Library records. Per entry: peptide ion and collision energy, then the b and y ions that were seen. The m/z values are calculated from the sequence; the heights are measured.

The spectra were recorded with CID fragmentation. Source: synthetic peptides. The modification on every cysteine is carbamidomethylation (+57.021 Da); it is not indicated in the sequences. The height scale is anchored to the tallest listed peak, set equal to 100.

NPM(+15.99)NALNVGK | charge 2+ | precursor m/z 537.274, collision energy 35
[204.134,8] "y2"
[212.103,2] "b2"
[303.203,6] "y3"
[359.138,3] "b3"
[417.246,10] "y4"
[431.726,19] "y8^2+"
[473.181,2] "b4"
[480.253,100] "y9^2+"
[530.330,10] "y5"
[544.218,3] "b5"
[601.367,6] "y6"
[657.302,5] "b6"
[715.410,11] "y7"
[771.345,3] "b7"
[862.445,6] "y8"
[870.414,9] "b8"
[927.435,3] "b9"

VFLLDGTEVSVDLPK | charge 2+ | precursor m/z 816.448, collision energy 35
[244.166,34] "y2"
[247.144,9] "b2"
[357.250,29] "y3"
[360.228,29] "b3"
[379.226,2] "y7^2+"
[443.748,9] "y8^2+"
[472.277,43] "y4"
[473.312,21] "b4"
[494.271,4] "y9^2+"
[522.782,7] "y10^2+"
[571.345,25] "y5"
[580.296,4] "y11^2+"
[588.339,25] "b5"
[636.838,9] "y12^2+"
[645.361,27] "b6"
[658.377,82] "y6"
[693.380,52] "y13^2+"
[746.408,25] "b7"
[757.445,61] "y7"
[766.914,21] "y14^2+"
[875.451,25] "b8"
[886.488,38] "y8"
[974.519,48] "b9"
[987.536,12] "y9"
[1044.557,61] "y10"
[1061.551,16] "b10"
[1159.584,86] "y11"
[1160.620,48] "b11"
[1272.668,39] "y12"
[1275.647,39] "b12"
[1385.752,14] "y13"
[1388.731,100] "b13"
[1485.784,7] "b14"

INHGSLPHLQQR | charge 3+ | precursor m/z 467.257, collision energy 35
[183.100,2] "b3^2+"
[211.611,8] "b4^2+"
[228.134,12] "b2"
[303.178,4] "y2"
[341.193,4] "y5^2+"
[365.193,20] "b3"
[389.720,20] "y6^2+"
[422.215,4] "b4"
[428.725,22] "b8^2+"
[431.236,16] "y3"
[446.262,4] "y7^2+"
[485.267,6] "b9^2+"
[489.778,6] "y8^2+"
[509.247,4] "b5"
[518.288,84] "y9^2+"
[544.320,28] "y4"
[586.818,100] "y10^2+"
[613.325,4] "b11^2+"
[622.331,4] "b6"
[643.839,8] "y11^2+"
[681.379,4] "y5"
[778.432,6] "y6"

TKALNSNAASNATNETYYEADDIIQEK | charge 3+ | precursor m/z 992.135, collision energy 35
[404.214,17] "y3"
[414.271,3] "b4"
[430.722,1] "y7^2+"
[436.235,2] "b9^2+"
[479.751,2] "b10^2+"
[517.298,22] "y4"
[528.314,4] "b5"
[530.761,1] "y9^2+"
[536.773,2] "b11^2+"
[572.291,2] "b12^2+"
[612.293,4] "y10^2+"
[615.346,3] "b6"
[622.815,2] "b13^2+"
[630.382,9] "y5"
[679.837,4] "b14^2+"
[693.825,5] "y11^2+"
[729.389,8] "b7"
[744.349,19] "y12^2+"
[745.409,22] "y6"
[794.882,21] "b16^2+"
[800.426,10] "b8"
[808.870,4] "y13^2+"
[860.436,50] "y7"
[865.891,7] "y14^2+"
[871.463,20] "b9"
[876.413,28] "b17^2+"
[916.415,8] "y15^2+"
[931.473,70] "y8"
[951.934,7] "y16^2+"
[957.945,19] "b18^2+"
[958.495,26] "b10"
[1008.955,3] "y17^2+"
[1022.466,18] "b19^2+"
[1052.471,10] "y18^2+"
[1057.985,21] "b20^2+"
[1060.516,60] "y9"
[1072.538,7] "b11"
[1087.990,8] "y19^2+"
[1115.498,20] "b21^2+"
[1123.508,3] "y20^2+"
[1143.575,10] "b12"
[1173.012,8] "b22^2+"
[1180.530,4] "y21^2+"
[1223.579,100] "y10"
[1229.554,26] "b23^2+"
[1244.623,8] "b13"
[1281.067,6] "y23^2+"
[1286.096,41] "b24^2+"
[1337.609,2] "y24^2+"
[1350.125,10] "b25^2+"
[1358.666,6] "b14"
[1373.128,3] "y25^2+"
[1386.642,35] "y11"
[1414.646,19] "b26^2+"
[1487.690,25] "y12"
[1588.756,4] "b16"
[1616.733,4] "y13"
[1730.776,5] "y14"
[1751.819,4] "b17"
[1831.823,2] "y15"

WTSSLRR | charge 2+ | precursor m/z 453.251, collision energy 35
[175.119,18] "y1"
[266.172,2] "y4^2+"
[288.134,7] "b2"
[309.688,8] "y5^2+"
[331.220,3] "y2"
[360.212,7] "y6^2+"
[375.166,1] "b3"
[444.304,100] "y3"
[531.336,3] "y4"
[618.368,16] "y5"
[719.416,5] "y6"
[731.383,22] "b6"

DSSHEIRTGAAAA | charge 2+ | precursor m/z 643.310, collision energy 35
[427.157,6] "b4"
[461.235,3] "y6"
[492.231,5] "b9^2+"
[498.765,26] "y10^2+"
[527.749,28] "b10^2+"
[542.281,14] "y11^2+"
[556.200,18] "b5"
[563.268,81] "b11^2+"
[585.797,20] "y12^2+"
[598.786,100] "b12^2+"
[617.337,16] "y7"
[669.284,7] "b6"
[730.421,21] "y8"
[825.385,7] "b7"
[859.463,18] "y9"
[926.433,2] "b8"
[983.454,1] "b9"
[996.522,3] "y10"
[1054.491,4] "b10"
[1083.554,1] "y11"
[1125.528,3] "b11"

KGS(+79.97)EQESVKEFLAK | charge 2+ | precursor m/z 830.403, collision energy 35
[331.234,27] "y3"
[353.122,2] "b3"
[413.653,5] "b7^2+"
[417.758,4] "y7^2+"
[461.274,7] "y8^2+"
[463.187,1] "b8^2+"
[478.302,56] "y4"
[482.165,7] "b4"
[525.795,5] "y9^2+"
[527.234,4] "b9^2+"
[589.824,84] "y10^2+"
[591.756,3] "b10^2+"
[607.345,43] "y5"
[610.223,13] "b5"
[654.346,33] "y11^2+"
[665.290,13] "b11^2+"
[721.832,16] "b12^2+"
[735.440,100] "y6"
[737.845,59] "y12^2+"
[739.266,31] "b6"
[757.350,68] "b13^2+"
[766.356,91] "y13^2+"
[921.540,56] "y8"
[925.366,34] "b8"
[1050.583,29] "y9"
[1053.461,21] "b9"
[1178.642,20] "y10"
[1182.504,6] "b10"
[1307.684,31] "y11"
[1329.572,17] "b11"
[1442.656,18] "b12"
[1474.682,3] "y12"
[1513.693,10] "b13"
[1531.704,2] "y13"

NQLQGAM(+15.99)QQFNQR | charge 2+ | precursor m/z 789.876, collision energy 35
[243.109,12] "b2"
[303.178,8] "y2"
[356.193,23] "b3"
[410.707,1] "y6^2+"
[417.220,29] "y3"
[484.251,12] "b4"
[541.273,4] "b5"
[548.254,2] "y9^2+"
[564.289,39] "y4"
[612.310,15] "b6"
[668.825,35] "y11^2+"
[692.347,25] "y5"
[732.854,8] "y12^2+"
[759.345,9] "b7"
[820.406,26] "y6"
[887.404,9] "b8"
[967.441,32] "y7"
[1015.463,16] "b9"
[1038.479,15] "y8"
[1095.500,100] "y9"
[1162.531,16] "b10"
[1223.559,40] "y10"
[1276.574,8] "b11"
[1336.643,18] "y11"
[1404.632,7] "b12"

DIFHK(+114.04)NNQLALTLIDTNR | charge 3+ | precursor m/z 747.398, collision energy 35
[289.162,2] "y2"
[376.187,1] "b3"
[390.210,13] "y3"
[473.272,1] "y8^2+"
[492.238,2] "b7^2+"
[505.237,38] "y4"
[513.246,3] "b4"
[556.268,11] "b8^2+"
[612.810,33] "b9^2+"
[618.321,100] "y5"
[629.362,2] "y11^2+"
[648.328,33] "b10^2+"
[704.870,67] "b11^2+"
[731.405,36] "y6"
[755.383,17] "b5"
[811.936,55] "b13^2+"
[832.452,55] "y7"
[864.474,1] "y14^2+"
[868.478,28] "b14^2+"
[869.426,34] "b6"
[925.992,20] "b15^2+"
[933.003,2] "y15^2+"
[945.536,32] "y8"
[976.515,3] "b16^2+"
[983.469,2] "b7"
[1006.537,2] "y16^2+"
[1016.573,25] "y9"
[1033.537,4] "b17^2+"
[1111.528,4] "b8"
[1129.658,5] "y10"
[1224.612,3] "b9"
[1295.649,2] "b10"

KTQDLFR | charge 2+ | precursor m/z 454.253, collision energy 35
[175.119,6] "y1"
[230.150,5] "b2"
[322.187,7] "y2"
[339.682,2] "y5^2+"
[358.208,1] "b3"
[390.206,3] "y6^2+"
[435.271,43] "y3"
[473.235,19] "b4"
[550.298,17] "y4"
[586.320,3] "b5"
[678.357,46] "y5"
[733.388,4] "b6"
[779.405,100] "y6"

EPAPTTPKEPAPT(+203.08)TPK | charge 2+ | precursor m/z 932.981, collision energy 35
[784.414,2] "y13^2+"
[819.933,1] "y14^2+"
[822.436,100] "b8"
[868.459,5] "y15^2+"
[914.483,2] "y7"
[1268.673,1] "y10"

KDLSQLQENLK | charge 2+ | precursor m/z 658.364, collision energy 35
[244.129,19] "b2"
[260.197,12] "y2"
[286.656,5] "b5^2+"
[316.174,4] "y5^2+"
[343.198,5] "b6^2+"
[357.213,31] "b3"
[372.716,14] "y6^2+"
[374.240,30] "y3"
[407.227,7] "b7^2+"
[436.745,4] "y7^2+"
[444.245,13] "b4"
[471.748,11] "b8^2+"
[480.261,10] "y8^2+"
[503.282,41] "y4"
[528.770,26] "b9^2+"
[536.803,31] "y9^2+"
[572.304,60] "b5"
[585.312,38] "b10^2+"
[594.317,35] "y10^2+"
[631.341,100] "y5"
[685.388,25] "b6"
[744.425,71] "y6"
[813.446,28] "b7"
[872.484,37] "y7"
[942.489,32] "b8"
[959.516,70] "y8"
[1056.532,23] "b9"
[1072.600,49] "y9"
[1169.616,35] "b10"
[1187.627,76] "y10"

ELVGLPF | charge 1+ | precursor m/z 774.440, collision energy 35
[243.134,1] "b2"
[263.139,13] "y2"
[399.224,6] "b4"
[433.245,2] "y4"
[512.308,100] "b5"
[532.313,4] "y5"
[609.361,2] "b6"

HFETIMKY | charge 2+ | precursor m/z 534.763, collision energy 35
[182.081,18] "y1"
[258.116,2] "b4^2+"
[285.135,22] "b2"
[310.176,24] "y2"
[328.178,1] "y5^2+"
[414.177,5] "b3"
[441.217,15] "y3"
[444.226,20] "b7^2+"
[466.233,3] "y7^2+"
[515.225,9] "b4"
[554.301,2] "y4"
[628.309,31] "b5"
[655.348,7] "y5"
[759.349,100] "b6"
[784.391,26] "y6"
[887.444,31] "b7"
[931.459,20] "y7"